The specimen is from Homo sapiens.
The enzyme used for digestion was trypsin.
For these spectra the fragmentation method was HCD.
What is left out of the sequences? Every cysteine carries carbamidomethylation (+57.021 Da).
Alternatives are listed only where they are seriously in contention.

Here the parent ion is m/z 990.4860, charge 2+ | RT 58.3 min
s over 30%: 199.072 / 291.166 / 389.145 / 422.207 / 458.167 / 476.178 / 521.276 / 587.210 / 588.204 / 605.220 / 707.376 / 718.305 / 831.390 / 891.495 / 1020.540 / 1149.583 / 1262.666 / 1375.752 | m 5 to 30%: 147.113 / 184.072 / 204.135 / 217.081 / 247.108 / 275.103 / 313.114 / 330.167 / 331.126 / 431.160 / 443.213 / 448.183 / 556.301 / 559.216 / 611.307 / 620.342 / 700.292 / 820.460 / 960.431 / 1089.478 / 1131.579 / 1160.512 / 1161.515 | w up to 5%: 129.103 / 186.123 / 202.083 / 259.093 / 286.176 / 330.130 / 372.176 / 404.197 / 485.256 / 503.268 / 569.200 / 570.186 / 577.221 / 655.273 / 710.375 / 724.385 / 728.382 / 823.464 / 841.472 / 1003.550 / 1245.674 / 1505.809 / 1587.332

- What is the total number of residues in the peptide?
  Residue count: 18.

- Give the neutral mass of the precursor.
  It is 1978.957 Da, since (m/z − 1.00728) × 2 gives that value.

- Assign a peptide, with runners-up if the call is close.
  (-17.03)-QYNSEILEEAISVVMSGK
Confidence: 0.99

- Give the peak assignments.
  147.113 y1, 204.135 y2, 291.166 y3, 422.207 y4, 521.276 y5, 620.342 y6, 707.376 y7, 820.460 y8, 891.495 y9, 1020.540 y10, 1149.583 y11, 1262.666 y12, 1375.752 y13, 275.103 b2, 389.145 b3, 476.178 b4, 605.220 b5, 718.305 b6, 831.390 b7, 960.431 b8, 1089.478 b9, 1160.512 b10, 129.103 y1-18, 186.123 y2-18, 404.197 y4-18, 503.268 y5-18, 1131.579 y11-18, 458.167 b4-18, 587.210 b5-18, 700.292 b6-18, 247.108 a2, 448.183 a4, 184.072 int(NS-18), 199.072 int(SE-18), 202.083 int(NS), 217.081 int(SE), 259.093 int(EE), 286.176 int(SVV), 313.114 int(NSE-18), 330.130 int(EEA), 330.167 int(SEI), 331.126 int(NSE), 372.176 int(LEE), 443.213 int(LEEA), 1161.515 b10 isotope

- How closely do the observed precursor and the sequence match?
  Compared with the calculated m/z (990.4852), the error amounts to +0.9 ppm.

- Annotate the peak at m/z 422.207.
  m/z 422.207 = y4; the last 4 residues (MSGK), charge 1+.